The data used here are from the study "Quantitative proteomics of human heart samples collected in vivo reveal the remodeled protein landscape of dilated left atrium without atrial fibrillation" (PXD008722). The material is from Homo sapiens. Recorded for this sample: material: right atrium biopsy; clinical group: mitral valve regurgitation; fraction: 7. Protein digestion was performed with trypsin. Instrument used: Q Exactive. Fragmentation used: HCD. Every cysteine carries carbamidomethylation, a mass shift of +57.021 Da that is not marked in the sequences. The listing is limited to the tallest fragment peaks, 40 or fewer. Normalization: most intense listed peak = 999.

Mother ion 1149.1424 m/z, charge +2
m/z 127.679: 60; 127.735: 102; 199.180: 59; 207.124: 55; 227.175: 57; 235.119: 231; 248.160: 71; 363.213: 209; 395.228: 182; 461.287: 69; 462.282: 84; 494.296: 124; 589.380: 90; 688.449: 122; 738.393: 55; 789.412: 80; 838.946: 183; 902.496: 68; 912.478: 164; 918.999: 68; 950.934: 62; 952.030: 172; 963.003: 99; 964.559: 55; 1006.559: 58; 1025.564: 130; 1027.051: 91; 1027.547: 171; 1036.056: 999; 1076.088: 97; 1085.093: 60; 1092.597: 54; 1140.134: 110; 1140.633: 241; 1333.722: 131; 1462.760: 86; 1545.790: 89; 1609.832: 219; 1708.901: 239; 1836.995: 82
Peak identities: [(248.160, "y2 +TK"), (395.228, "y3 +F"), (494.296, "y4 +V"), (1006.559, "y9"), (1333.722, "y12 +GNR"), (1462.760, "y13 +E"), (1609.832, "y14 +F"), (1708.901, "y15 +V"), (1836.995, "y16 +K"), (918.999, "y16 2+"), (1036.056, "y18 2+ +PH"), (1092.597, "y19 2+ +L"), (227.175, "b2 +LL"), (461.287, "b4 +PH"), (589.380, "b5 +K"), (688.449, "b6 +V"), (964.559, "b8 +FE"), (902.496, "b16 2+"), (952.030, "b17 2+ +V"), (1025.564, "b18 2+ +F"), (1076.088, "b19 2+ +T"), (1027.051, "y18-H2O 2+"), (1027.547, "y18-NH3 2+"), (199.180, "a2"), (1140.134, "parent-H2O 2+"), (1140.633, "parent-NH3 2+"), (207.124, "PH-CO internal"), (235.119, "PH internal"), (363.213, "PHK internal"), (462.282, "PHKV internal"), (738.393, "PHKVFE internal")]
Likeliest peptide: LLPHKVFEGNRPTNSIVFTK [0.99]
Molecular formula: C106H169N29O28
Calculated monoisotopic mass: 2296.2692 Da
Precursor error: +0.5 ppm
Bonds covered: 12 of 19
From protein: Glucose-6-phosphate isomerase (GPI, P06744)
Protein positions: 462-481
Neutral mass: 2296.270 Da